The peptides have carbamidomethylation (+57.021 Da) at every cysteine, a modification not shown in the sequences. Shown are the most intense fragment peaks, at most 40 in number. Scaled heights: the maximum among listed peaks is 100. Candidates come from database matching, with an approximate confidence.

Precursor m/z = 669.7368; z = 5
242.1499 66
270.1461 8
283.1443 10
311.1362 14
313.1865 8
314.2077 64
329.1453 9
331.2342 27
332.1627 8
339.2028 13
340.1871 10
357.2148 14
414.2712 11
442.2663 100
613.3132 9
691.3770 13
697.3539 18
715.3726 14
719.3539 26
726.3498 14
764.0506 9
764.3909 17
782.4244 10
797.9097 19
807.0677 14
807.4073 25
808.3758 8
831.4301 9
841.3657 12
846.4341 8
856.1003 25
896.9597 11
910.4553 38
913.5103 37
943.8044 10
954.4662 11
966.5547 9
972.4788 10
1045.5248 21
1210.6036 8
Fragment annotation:
* 726.35 = y6
* 841.37 = y7 +D
* 954.47 = y8 +I
* 613.31 = y11++ +TGL
* 719.35 = y13++ +PD
* 1045.52 = y18++
* 697.35 = y18+++
* 764.05 = y20+++ +SL
* 807.07 = y21+++ +E
* 856.10 = y22+++ +F
* 910.46 = y23+++ +Y
* 972.48 = y25+++ +SV
* 764.39 = y20+++ isotope
* 807.41 = y21+++ isotope
Hits:
* AVSATSVYFESLPYRVHPDTGLIDHDDLAR - high
Modified residues: none
Calculated monoisotopic mass: 3343.6473 Da
Error: +0.1 ppm
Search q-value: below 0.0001
Source protein: Serine hydroxymethyltransferase (SHMT2, D8LFD6)
Position in protein: 155-184
Organism: Ectocarpus siliculosus
Measured neutral mass: 3343.648 Da
Residues the ladder does not order: A1-T5, S6-V7, S11-L12, P13-H17, P18-D19, T20-L22, H25-R30

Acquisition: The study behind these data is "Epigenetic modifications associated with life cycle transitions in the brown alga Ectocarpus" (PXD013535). Sample organism: Ectocarpus siliculosus. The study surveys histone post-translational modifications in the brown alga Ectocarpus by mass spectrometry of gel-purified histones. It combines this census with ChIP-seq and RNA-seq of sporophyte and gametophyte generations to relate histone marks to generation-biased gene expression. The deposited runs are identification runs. Conditions of this sample: strain: Ec32; material: histones from isolated nuclei; extract: acid-extracted histones, SDS-PAGE gel band, protease digest. Proteins were subjected to digestion with trypsin. Mass spectrometer: Q Exactive HF-X. Fragmentation method: HCD.